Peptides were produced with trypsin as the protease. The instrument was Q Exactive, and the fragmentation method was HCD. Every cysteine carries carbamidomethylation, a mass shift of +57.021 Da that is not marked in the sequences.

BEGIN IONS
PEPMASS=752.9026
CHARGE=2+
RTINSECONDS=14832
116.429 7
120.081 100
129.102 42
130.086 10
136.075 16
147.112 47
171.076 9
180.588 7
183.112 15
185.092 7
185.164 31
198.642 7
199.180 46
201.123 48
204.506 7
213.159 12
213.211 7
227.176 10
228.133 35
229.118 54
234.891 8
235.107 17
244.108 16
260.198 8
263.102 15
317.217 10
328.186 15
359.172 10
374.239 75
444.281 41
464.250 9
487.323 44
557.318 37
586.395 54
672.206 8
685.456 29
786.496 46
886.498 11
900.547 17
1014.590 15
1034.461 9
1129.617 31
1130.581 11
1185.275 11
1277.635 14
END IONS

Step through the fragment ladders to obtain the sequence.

The 2+ precursor at m/z 752.9026 corresponds to a neutral mass of 1503.791 Da.

y ladder as read from the C-terminus, with water plus a proton (19.018) as the base:
y1 147.112: +128.094 = K
y2 260.198: +113.086 = L/I
y3 317.217: +57.019 = G
y4 374.239: +57.022 = G
y5 487.323: +113.084 = L/I
y6 586.395: +99.072 = V
y7 685.456: +99.061 = V
y9 900.547: +215.091 = maybe N + T, or Q + S; order not shown
y10 1014.590: +114.043 = N
y11 1129.617: +115.027 = D
Whole peptide (MH+) minus the last y ion: 375.18 = an open gap

That gives <gap 375.18>DN<gap 215.091>VVLGGLK; these steps do not settle the rest. L = Leu or Ile.

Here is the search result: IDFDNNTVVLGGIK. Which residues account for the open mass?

375.18 Da is IDF, whose residues add up to 375.179.
215.091 Da is NT, whose residues add up to 215.091.
The peptide's calculated mass is 1503.793 Da.

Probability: 99%
Assigned peaks:
120.081 Imm-F
129.102 y1-H2O+
130.086 y1-NH3+
147.112 y1+
185.164 internal VL-CO
201.123 a2+
213.159 internal VL
228.133 internal LGG
229.118 b2+
235.107 internal DF-CO
260.198 y2+
263.102 internal DF
317.217 y3+
374.239 y4+
487.323 y5+
586.395 y6+
685.456 y7+
900.547 y9+
1014.590 y10+
1129.617 y11+